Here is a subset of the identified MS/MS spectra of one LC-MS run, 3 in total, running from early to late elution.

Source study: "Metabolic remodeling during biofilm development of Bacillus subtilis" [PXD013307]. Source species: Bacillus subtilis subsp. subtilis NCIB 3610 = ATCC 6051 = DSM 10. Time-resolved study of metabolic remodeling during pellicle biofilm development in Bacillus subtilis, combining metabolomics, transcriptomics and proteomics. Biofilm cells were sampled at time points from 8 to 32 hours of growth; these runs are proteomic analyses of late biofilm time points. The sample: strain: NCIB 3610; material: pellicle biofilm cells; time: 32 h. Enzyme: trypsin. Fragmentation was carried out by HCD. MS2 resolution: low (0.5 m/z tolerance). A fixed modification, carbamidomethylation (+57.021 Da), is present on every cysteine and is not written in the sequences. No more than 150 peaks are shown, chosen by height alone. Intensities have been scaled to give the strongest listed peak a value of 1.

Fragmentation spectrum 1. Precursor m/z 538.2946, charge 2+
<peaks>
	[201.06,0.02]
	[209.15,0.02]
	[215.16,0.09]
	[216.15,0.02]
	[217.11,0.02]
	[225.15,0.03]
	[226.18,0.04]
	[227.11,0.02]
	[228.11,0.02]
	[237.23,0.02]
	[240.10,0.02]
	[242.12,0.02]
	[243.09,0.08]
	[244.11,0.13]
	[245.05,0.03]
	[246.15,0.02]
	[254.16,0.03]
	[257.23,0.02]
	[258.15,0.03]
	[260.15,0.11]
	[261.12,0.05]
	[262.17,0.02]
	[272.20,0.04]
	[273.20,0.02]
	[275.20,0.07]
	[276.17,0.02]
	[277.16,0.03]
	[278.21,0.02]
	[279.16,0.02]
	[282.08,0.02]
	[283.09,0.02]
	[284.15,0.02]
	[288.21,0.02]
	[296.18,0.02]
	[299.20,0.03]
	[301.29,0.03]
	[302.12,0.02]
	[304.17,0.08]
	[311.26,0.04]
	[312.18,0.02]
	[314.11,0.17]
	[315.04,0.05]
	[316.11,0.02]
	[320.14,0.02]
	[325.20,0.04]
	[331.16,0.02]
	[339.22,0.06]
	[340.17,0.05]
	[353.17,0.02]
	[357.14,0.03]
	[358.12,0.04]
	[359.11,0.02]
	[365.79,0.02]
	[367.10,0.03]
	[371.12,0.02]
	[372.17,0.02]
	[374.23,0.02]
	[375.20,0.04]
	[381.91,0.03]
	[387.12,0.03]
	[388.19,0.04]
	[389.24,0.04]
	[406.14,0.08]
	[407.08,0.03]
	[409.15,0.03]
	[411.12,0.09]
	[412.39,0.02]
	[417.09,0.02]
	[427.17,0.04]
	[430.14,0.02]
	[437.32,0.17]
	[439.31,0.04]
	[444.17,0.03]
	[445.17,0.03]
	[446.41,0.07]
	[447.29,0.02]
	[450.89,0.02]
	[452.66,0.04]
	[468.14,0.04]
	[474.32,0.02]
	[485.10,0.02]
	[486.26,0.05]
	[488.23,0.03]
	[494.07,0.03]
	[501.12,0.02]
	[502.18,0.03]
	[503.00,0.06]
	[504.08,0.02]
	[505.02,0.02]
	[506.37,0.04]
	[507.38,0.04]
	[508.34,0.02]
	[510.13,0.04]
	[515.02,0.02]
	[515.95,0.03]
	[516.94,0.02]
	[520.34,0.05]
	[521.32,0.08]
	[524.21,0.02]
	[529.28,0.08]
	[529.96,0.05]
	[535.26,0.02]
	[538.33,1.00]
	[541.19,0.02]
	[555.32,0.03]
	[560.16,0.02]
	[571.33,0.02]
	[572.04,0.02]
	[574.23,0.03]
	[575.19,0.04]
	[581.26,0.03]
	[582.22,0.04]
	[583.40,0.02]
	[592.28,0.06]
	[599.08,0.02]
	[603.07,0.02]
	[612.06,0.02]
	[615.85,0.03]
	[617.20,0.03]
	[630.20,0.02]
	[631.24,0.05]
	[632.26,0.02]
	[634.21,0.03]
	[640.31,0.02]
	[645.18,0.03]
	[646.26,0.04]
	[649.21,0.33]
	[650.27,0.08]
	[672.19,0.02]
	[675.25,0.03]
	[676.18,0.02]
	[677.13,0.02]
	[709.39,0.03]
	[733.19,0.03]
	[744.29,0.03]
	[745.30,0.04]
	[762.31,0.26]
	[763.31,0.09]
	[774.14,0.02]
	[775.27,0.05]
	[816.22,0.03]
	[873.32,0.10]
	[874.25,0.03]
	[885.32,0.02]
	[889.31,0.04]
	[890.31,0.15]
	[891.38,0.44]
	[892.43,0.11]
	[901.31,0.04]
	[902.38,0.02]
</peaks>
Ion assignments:
m/z 275.20: y2
m/z 406.14: y3
m/z 535.26: y4
m/z 592.28: y5
m/z 649.21: y6
m/z 325.20: y6^2+
m/z 762.31: y7
m/z 891.38: y8
m/z 446.41: y8^2+
m/z 314.11: b3
m/z 427.17: b4
m/z 541.19: b6
m/z 258.15: y2-NH3
m/z 388.19: y3-H2O
m/z 574.23: y5-H2O
m/z 575.19: y5-NH3
m/z 631.24: y6-H2O
m/z 744.29: y7-H2O
m/z 745.30: y7-NH3
m/z 437.32: y8-H2O^2+
m/z 409.15: b4-H2O
m/z 529.28: p-H2O^2+
m/z 407.08: y3 isotope
m/z 650.27: y6 isotope
m/z 763.31: y7 isotope
m/z 892.43: y8 isotope
Potential peptides:
- AIELGGEMKK, probability 0.98
Modified residues: none
Theoretical neutral mass: 1074.5743 Da
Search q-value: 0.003
Order taken from the database: A1-I2

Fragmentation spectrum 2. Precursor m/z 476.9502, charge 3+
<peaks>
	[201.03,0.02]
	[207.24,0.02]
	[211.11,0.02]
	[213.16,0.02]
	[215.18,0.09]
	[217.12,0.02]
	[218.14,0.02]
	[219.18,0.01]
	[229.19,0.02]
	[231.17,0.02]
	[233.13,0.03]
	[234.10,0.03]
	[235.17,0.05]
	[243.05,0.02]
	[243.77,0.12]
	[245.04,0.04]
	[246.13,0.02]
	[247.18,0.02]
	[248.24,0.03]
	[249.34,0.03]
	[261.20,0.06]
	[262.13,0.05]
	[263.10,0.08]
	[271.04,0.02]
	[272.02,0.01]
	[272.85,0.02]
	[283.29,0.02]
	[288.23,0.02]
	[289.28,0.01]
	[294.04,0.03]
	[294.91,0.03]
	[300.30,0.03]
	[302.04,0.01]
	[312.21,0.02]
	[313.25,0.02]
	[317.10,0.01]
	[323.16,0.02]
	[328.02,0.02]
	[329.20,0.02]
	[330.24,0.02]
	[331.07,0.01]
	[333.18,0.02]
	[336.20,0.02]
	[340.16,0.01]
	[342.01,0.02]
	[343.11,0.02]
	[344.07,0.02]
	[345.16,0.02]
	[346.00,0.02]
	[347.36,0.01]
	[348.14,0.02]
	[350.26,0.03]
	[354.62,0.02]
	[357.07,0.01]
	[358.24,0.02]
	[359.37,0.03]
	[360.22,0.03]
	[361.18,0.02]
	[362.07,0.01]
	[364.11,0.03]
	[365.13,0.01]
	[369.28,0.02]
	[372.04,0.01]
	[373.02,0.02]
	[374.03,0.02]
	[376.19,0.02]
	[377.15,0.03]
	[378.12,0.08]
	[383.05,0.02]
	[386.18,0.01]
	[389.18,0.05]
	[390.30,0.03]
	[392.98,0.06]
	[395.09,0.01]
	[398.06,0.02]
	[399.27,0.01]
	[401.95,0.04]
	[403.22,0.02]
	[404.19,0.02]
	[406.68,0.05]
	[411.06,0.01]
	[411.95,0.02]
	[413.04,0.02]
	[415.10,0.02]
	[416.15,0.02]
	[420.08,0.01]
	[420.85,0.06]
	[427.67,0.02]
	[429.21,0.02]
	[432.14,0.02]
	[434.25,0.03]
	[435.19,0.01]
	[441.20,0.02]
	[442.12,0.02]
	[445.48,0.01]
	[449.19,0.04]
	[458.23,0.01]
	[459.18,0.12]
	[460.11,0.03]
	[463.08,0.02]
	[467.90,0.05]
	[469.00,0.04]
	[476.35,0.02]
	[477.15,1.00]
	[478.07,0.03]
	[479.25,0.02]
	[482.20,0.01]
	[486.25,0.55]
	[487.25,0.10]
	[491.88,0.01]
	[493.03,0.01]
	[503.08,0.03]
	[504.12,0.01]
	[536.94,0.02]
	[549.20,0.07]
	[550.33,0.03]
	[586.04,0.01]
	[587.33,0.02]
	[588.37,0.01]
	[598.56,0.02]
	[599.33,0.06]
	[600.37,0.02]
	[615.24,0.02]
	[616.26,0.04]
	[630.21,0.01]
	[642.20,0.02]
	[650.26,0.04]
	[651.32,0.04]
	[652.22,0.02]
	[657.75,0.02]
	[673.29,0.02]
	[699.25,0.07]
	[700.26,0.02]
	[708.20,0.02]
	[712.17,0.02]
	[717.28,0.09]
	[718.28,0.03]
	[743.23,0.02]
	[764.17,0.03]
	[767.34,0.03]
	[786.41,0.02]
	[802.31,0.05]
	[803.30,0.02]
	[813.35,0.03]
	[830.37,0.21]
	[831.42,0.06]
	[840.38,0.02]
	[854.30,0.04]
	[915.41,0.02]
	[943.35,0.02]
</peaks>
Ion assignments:
m/z 389.18: y3
m/z 486.25: y4
m/z 243.77: y4^2+
m/z 599.33: y5
m/z 416.15: b3
m/z 616.26: b5
m/z 717.28: b6
m/z 830.37: b7
m/z 406.68: b7-H2O^2+
m/z 487.25: y4 isotope
m/z 600.37: y5 isotope
m/z 718.28: b6 isotope
m/z 831.42: b7 isotope
Potential peptides:
- MRQSLTLIPTLR, probability 0.90
Modified residues: none
Theoretical neutral mass: 1427.8283 Da
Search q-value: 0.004
Order taken from the database: M1-Q3, S4-L5, T10-R12

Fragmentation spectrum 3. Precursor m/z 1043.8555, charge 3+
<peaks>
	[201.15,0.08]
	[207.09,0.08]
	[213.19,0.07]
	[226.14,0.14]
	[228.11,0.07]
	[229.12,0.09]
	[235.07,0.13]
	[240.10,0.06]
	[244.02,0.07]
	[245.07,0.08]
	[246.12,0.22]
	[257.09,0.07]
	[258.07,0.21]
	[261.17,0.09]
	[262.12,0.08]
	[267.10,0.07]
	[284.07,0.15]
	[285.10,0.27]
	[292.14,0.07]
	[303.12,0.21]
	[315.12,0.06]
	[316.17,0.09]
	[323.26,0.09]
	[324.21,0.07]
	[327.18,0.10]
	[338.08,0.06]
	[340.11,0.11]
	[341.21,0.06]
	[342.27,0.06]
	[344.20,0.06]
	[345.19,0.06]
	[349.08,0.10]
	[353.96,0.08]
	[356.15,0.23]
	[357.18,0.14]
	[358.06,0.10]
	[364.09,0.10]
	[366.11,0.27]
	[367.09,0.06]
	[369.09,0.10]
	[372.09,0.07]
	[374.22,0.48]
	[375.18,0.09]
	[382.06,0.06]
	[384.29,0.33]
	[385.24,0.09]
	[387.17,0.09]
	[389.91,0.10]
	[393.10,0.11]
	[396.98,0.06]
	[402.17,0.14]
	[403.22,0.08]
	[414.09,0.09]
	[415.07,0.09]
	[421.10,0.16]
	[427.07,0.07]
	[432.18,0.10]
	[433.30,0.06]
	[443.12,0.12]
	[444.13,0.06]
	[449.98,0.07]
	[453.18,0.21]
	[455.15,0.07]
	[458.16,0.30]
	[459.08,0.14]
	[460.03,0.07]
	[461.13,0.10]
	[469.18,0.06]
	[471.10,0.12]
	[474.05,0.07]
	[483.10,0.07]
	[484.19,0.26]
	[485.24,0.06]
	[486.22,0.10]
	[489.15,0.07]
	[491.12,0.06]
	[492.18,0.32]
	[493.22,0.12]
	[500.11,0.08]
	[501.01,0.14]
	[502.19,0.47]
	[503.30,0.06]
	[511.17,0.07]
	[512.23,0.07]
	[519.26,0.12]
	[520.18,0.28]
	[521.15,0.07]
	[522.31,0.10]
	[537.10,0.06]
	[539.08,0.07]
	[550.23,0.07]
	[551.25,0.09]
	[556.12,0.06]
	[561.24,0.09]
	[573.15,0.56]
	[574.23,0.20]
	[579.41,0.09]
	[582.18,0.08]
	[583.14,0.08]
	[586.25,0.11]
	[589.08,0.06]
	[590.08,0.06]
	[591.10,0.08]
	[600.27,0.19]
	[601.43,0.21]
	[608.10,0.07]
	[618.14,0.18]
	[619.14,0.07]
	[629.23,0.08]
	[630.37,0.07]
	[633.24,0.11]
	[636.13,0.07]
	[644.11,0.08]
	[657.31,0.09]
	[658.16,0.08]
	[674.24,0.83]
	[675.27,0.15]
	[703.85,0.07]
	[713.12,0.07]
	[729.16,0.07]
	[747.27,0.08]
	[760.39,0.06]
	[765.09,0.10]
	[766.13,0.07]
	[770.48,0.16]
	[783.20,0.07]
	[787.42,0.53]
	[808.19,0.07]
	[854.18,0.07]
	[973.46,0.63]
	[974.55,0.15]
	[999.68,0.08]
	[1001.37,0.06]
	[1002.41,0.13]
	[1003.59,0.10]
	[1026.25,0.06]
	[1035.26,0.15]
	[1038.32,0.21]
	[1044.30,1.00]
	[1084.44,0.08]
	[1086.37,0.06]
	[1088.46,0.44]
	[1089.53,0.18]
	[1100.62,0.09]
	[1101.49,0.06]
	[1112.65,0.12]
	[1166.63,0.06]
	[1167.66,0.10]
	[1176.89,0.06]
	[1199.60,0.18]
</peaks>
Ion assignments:
m/z 458.16: y4
m/z 586.25: y5
m/z 770.48: y7
m/z 999.68: y9
m/z 1100.62: y10
m/z 729.16: y14^2+
m/z 854.18: y16^2+
m/z 1112.65: y20^2+
m/z 1176.89: y21^2+
m/z 1001.37: y27^3+
m/z 226.14: b2
m/z 537.10: b5
m/z 1166.63: b10
m/z 344.20: y3-NH3
m/z 520.18: b5-NH3
m/z 760.39: b7-H2O
m/z 519.26: b5-H2O or b9^2+
m/z 521.15: b5-NH3 isotope
m/z 1101.49: y10 isotope
Potential peptides:
- QPDPVLQQMEQEYSAAITTNDALKPVSR, probability 0.90
Modified residues: none
Theoretical neutral mass: 3128.5448 Da
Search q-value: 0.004
Order taken from the database: D3-V5, L6-Q7, M9-E10, Q11-E12, Y13-S14, A15-T18, N20-D21, A22-L23, P25-R28